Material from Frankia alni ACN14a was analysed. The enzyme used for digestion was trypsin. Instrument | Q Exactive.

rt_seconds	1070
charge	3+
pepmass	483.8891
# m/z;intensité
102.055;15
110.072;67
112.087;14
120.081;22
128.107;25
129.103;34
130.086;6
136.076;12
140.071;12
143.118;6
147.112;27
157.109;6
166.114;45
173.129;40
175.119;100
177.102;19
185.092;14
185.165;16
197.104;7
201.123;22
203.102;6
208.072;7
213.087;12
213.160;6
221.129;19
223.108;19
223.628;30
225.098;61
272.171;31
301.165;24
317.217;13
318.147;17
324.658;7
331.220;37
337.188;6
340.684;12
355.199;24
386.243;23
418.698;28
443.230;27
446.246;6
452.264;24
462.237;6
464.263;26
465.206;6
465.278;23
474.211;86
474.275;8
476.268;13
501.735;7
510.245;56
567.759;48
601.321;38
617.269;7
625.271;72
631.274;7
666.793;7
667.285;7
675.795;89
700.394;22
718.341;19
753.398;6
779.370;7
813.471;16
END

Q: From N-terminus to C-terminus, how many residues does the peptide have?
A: It contains 11 residues.

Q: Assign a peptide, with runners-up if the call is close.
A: VTDDSHDRYWR (confidence 99%)

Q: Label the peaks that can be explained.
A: 175.119 (y1); 675.795 (y10++); 625.271 (y9++); 110.072 (immonium H); 510.245 (y7++); 567.759 (y8++); 173.129 (a2); 201.123 (b2); 112.087 (immonium R-NH3); 136.076 (immonium Y); 340.684 (y4++); 667.285 (y10-NH3++); 666.793 (y10-H2O++); 501.735 (y7-NH3++); 157.109 (y1-H2O)
Looks chimeric with: SHTATHLVHAAFR/3 at m/z 483.26, with 225.098 (b2); 464.263 (y4); 601.321 (y5); 700.394 (y6); 813.471 (y7)